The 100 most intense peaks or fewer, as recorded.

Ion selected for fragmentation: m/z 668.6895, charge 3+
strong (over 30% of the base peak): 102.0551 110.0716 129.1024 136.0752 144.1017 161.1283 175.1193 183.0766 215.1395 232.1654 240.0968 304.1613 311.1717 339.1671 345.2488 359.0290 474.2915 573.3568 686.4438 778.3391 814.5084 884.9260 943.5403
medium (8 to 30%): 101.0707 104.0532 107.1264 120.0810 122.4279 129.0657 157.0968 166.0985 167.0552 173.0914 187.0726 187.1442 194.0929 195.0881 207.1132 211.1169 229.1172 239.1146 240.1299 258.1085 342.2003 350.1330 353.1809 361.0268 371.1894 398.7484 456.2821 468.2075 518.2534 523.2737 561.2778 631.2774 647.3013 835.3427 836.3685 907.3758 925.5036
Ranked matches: no reliable match
Neutral mass: 2003.047 Da

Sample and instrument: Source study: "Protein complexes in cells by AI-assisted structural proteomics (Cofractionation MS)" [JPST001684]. The specimen is from Bacillus subtilis subsp. subtilis str. 168. The sample: strain: 168. enzyme=trypsin. Run on Q Exactive.